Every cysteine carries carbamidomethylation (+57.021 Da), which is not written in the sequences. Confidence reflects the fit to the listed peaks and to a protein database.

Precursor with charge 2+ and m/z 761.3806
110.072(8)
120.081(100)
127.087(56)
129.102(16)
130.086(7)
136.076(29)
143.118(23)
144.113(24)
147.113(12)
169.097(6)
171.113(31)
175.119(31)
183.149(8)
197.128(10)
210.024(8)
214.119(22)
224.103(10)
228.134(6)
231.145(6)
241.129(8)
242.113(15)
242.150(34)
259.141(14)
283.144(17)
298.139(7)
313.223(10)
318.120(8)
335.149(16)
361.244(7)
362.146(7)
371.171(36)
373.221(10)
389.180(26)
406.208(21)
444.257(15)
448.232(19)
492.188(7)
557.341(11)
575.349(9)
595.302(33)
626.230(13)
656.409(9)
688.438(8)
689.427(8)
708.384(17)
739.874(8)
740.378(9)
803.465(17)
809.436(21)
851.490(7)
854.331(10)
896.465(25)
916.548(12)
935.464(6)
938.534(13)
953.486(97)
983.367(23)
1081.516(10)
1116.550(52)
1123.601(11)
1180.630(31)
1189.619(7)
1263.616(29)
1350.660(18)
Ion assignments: 120.081 immonium F, 953.486 y8, 1116.550 y9, 595.302 y4, 175.119 y1, 1263.616 y10, 136.076 immonium Y, 389.180 b3-NH3, 896.465 y7, 144.113 a1, 809.436 y6, 406.208 b3, 448.232 y3, 1350.660 y11, 708.384 y5, 335.149 y2, 242.113 b2-NH3, 259.141 b2, 318.120 y2-NH3, 241.129 b2-H2O, 231.145 a2
Interpretation: (carb)-KSFYGSTLFLCR
Posterior probability: 99%
Competing matches: none
Theoretical neutral mass: 1520.7446 Da; Precursor mass error: +1.4 ppm; Share of listed intensity explained: 51%; Cleavages seen: 11 of 11; Organism: Homo sapiens
Looks chimeric with: AHEACGPMEIDSALNTVQTLK, 3+, precursor 762.37. Ions: 147.113 y1, 361.244 y3, 803.465 y7, 854.331 b8, 916.548 y8, 983.367 b9

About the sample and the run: organism=Homo sapiens. The enzyme used for digestion was trypsin. Spectra were acquired by HCD fragmentation.